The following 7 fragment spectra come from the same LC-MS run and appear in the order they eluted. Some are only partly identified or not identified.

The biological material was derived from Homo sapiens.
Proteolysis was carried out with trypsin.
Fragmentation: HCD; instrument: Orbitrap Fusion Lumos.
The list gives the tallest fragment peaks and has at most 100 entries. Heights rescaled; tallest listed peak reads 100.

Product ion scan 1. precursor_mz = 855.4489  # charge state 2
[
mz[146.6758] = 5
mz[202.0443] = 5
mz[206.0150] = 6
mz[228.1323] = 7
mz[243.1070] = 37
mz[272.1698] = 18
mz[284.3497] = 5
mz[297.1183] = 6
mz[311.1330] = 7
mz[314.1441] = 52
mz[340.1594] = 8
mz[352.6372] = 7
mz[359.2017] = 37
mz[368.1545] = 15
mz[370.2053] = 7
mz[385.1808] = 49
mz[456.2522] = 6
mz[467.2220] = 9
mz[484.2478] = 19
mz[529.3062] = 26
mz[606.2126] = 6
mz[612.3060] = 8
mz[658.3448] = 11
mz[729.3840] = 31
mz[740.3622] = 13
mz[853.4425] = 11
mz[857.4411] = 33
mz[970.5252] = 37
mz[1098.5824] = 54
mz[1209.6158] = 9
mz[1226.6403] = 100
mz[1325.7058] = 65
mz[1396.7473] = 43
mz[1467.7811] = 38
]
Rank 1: (+57.02)-GQAAVQQLQAEGLSPR [fair]
Explained peaks: [(228.13, "internal VQ"), (243.11, "b2"), (272.17, "y2"), (297.12, "b3-NH3"), (314.14, "b3"), (359.20, "y3"), (368.15, "b4-NH3"), (370.21, "internal QQL"), (385.18, "b4"), (456.25, "a5"), (467.22, "b5-NH3"), (484.25, "b5"), (529.31, "y5"), (612.31, "b6"), (658.34, "y6"), (729.38, "y7"), (740.36, "b7"), (853.44, "b8"), (857.44, "y8"), (970.53, "y9"), (1098.58, "y10"), (1209.62, "y11-NH3"), (1226.64, "y11"), (1325.71, "y12"), (1396.75, "y13"), (1467.78, "y14")]

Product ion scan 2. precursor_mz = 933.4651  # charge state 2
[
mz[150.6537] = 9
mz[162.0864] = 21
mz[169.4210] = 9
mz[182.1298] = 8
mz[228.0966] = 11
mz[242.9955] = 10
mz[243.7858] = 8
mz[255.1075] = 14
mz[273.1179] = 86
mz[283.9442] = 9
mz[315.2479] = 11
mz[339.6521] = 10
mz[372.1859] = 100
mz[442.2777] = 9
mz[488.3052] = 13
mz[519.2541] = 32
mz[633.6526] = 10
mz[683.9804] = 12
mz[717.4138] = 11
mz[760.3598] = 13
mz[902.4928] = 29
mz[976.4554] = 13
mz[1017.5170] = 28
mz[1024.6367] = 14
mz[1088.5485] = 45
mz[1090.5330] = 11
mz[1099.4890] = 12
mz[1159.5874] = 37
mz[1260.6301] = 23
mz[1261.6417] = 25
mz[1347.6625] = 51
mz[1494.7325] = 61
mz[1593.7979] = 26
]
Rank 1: (+57.02)-SQVFSTAADGQTQVEIK [fair]
Explained peaks: [(255.11, "b2-H2O"), (273.12, "b2"), (372.19, "b3"), (488.31, "y4"), (519.25, "b4"), (717.41, "y6"), (760.36, "b7-H2O"), (902.49, "y8"), (1017.52, "y9"), (1088.55, "y10"), (1159.59, "y11"), (1260.63, "y12"), (1261.64, "y12 13C"), (1347.66, "y13"), (1494.73, "y14"), (1593.80, "y15")]

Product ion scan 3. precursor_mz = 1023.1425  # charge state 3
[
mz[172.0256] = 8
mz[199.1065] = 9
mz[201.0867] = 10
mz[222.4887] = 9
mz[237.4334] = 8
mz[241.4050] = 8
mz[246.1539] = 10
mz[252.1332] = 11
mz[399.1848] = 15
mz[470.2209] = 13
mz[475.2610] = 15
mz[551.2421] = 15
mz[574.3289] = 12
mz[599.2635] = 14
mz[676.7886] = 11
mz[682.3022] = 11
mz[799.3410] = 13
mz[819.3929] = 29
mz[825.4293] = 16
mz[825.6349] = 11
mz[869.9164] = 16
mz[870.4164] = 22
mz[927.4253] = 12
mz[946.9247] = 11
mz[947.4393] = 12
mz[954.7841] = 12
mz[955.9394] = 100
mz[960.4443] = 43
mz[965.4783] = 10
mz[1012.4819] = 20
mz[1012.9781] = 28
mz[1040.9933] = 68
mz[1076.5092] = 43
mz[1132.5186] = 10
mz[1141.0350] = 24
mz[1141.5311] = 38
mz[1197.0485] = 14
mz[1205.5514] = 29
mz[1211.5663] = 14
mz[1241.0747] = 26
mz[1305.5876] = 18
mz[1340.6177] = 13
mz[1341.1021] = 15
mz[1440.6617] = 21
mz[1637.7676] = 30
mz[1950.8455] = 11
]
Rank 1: STPTAEAEEAGIGDTPSLEDEAAGH(+57.02)VTQAR [fair]
Explained peaks: [(199.11, "internal TP"), (201.09, "internal AE"), (246.15, "y2"), (399.18, "internal PTAE"), (470.22, "internal PTAEA"), (475.26, "y4"), (574.33, "y5"), (599.26, "internal PTAEAE"), (819.39, "y15^2"), (825.43, "y7"), (869.92, "y16^2"), (870.42, "y16^2 13C"), (927.43, "y17^2"), (946.92, "y18-H2O^2"), (947.44, "y18-NH3^2"), (955.94, "y18^2"), (960.44, "y28^3"), (1012.48, "y19^2"), (1012.98, "y19^2 13C"), (1040.99, "y20^2"), (1076.51, "y21^2"), (1132.52, "y22-NH3^2"), (1141.04, "y22^2"), (1141.53, "y22^2 13C"), (1197.05, "y23-NH3^2"), (1205.55, "y23^2"), (1211.57, "y11"), (1241.07, "y24^2"), (1305.59, "y25^2"), (1340.62, "y12"), (1341.10, "y26^2"), (1637.77, "y15")]

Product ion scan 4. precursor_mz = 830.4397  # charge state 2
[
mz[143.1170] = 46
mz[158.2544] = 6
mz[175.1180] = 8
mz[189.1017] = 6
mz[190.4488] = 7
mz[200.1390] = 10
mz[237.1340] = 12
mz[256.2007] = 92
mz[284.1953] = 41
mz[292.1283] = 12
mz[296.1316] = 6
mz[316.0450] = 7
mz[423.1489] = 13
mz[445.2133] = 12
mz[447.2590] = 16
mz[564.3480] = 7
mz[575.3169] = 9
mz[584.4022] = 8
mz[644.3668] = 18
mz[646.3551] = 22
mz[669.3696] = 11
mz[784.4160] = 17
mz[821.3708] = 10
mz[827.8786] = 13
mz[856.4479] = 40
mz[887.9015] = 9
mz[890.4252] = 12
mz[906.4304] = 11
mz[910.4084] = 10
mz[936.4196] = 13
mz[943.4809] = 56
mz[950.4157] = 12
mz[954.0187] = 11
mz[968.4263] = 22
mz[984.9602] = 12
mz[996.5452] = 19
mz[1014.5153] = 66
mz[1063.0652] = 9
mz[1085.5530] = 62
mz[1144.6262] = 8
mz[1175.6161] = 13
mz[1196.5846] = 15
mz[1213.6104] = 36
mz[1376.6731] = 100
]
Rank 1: (+57.02)-IIYQAASPDEGALVR [fair]
Explained peaks: [(143.12, "a1"), (175.12, "y1"), (256.20, "a2"), (284.20, "b2"), (292.13, "internal YQ"), (447.26, "b3"), (575.32, "b4"), (644.37, "y6"), (646.36, "b5"), (856.45, "y8"), (943.48, "y9"), (1014.52, "y10"), (1085.55, "y11"), (1196.58, "y12-NH3"), (1213.61, "y12"), (1376.67, "y13")]

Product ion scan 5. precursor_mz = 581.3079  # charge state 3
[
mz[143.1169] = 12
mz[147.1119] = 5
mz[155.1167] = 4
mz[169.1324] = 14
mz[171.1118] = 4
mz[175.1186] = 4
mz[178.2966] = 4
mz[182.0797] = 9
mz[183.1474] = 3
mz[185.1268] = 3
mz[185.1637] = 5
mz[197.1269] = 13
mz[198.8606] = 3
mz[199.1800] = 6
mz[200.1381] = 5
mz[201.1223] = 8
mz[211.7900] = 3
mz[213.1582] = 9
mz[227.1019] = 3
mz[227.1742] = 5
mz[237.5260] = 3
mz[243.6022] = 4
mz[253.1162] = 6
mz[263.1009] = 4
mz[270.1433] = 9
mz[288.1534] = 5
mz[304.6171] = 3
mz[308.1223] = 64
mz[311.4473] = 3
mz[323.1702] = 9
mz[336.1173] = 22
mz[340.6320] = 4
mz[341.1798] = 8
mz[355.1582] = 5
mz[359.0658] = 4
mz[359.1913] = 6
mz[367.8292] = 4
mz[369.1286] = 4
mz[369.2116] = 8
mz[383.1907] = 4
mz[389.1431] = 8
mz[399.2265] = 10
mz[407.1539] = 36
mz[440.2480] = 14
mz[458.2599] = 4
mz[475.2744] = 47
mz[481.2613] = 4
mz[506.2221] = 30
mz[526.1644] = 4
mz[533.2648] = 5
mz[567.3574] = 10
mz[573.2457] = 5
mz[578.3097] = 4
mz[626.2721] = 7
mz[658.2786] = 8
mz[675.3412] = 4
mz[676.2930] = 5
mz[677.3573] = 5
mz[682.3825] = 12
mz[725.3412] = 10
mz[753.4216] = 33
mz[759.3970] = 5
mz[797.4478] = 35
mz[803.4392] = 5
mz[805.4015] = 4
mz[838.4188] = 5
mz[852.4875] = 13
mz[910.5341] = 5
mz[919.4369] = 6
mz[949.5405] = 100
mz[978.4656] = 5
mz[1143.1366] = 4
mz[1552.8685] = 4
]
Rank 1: (+57.02)-DYAVSTVPVADGLHLK [fair]
Explained peaks: [(143.12, "internal AV-CO"), (147.11, "y1"), (169.13, "internal VP-CO"), (171.11, "internal AV"), (197.13, "internal VP"), (201.12, "internal TV"), (270.14, "internal VST-H2O"), (288.15, "internal VST"), (308.12, "a2"), (336.12, "b2"), (359.19, "internal AVST"), (383.19, "internal PVAD"), (389.14, "b3-H2O"), (407.15, "b3"), (475.27, "y9^2"), (506.22, "b4"), (567.36, "y5"), (676.29, "b6-H2O"), (682.38, "y6"), (753.42, "y7"), (852.49, "y8"), (949.54, "y9")]

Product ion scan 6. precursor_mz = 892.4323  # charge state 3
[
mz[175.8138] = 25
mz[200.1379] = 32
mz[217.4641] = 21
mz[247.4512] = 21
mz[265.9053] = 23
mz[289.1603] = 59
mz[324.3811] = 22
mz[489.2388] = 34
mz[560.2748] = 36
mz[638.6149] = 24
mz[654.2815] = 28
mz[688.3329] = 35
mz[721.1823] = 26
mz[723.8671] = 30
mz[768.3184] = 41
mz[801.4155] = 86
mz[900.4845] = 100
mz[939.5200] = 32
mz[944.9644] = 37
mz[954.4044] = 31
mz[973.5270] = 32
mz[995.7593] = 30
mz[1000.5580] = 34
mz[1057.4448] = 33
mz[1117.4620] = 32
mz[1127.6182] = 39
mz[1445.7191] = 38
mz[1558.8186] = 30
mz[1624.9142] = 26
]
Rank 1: NIITHAPNLDNIELYWNSYN(+0.98)NR [good]
Mods: deamidation on N20; Chemical formula: C119H175N33O38; Monoisotopic mass: 2674.2776 Da; Residues whose order the peaks leave open: N1-E13, S18-N20, N21-R22
Explained peaks: [(200.14, "a2"), (289.16, "y2"), (654.28, "y5"), (768.32, "y6"), (954.40, "y7"), (1117.46, "y8"), (1445.72, "b13"), (1558.82, "b14")]

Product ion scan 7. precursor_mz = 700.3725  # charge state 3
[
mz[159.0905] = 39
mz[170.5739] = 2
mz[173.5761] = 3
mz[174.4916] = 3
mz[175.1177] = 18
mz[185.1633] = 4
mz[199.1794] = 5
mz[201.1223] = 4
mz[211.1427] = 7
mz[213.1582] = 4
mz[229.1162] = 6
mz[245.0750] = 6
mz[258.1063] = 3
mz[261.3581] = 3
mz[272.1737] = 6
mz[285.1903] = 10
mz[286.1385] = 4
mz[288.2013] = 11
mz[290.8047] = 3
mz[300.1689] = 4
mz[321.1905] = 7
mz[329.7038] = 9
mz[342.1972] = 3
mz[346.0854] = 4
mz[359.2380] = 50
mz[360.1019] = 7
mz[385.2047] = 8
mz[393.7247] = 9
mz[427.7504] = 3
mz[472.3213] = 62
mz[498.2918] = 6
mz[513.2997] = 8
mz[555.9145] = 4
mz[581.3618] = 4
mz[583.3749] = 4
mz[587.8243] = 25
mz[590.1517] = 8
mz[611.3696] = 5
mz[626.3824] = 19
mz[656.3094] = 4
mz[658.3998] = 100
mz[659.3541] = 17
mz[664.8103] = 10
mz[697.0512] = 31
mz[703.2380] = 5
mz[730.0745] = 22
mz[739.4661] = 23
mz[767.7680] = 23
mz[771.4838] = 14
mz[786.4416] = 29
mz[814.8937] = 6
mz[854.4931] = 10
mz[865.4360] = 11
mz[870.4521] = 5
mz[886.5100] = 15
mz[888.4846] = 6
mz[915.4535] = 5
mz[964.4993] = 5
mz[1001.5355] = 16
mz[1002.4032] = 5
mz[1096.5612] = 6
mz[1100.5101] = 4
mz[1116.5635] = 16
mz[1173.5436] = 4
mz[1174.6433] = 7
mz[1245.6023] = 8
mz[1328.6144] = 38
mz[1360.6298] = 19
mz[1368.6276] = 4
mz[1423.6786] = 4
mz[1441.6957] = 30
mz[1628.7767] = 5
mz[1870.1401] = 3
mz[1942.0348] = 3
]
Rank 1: (+57.02)-VKEVLLDEDDDLWIALR [tentative] or VK(+57.02)EVLLDEDDDLWIALR [speculative]
The fragments leave the site open.
Explained peaks, taking the likeliest candidate: [(159.09, "imm W"), (175.12, "y1"), (185.16, "internal VL-CO"), (201.12, "internal EV-CO"), (213.16, "internal VL"), (229.12, "internal EV"), (245.08, "internal DE"), (272.17, "internal LW-CO"), (285.19, "b2"), (288.20, "y2"), (300.17, "internal LW"), (321.19, "y5-NH3^2"), (329.70, "y5^2"), (346.09, "internal DDD"), (359.24, "y3"), (360.10, "internal DED"), (427.75, "b7^2"), (472.32, "y4"), (513.30, "b4"), (626.38, "b5"), (658.40, "y5"), (664.81, "b11^2"), (739.47, "b6"), (771.48, "y6"), (854.49, "b7"), (886.51, "y7"), (1001.54, "y8"), (1116.56, "y9"), (1245.60, "y10"), (1328.61, "b11"), (1360.63, "y11"), (1423.68, "b12-H2O"), (1441.70, "b12")]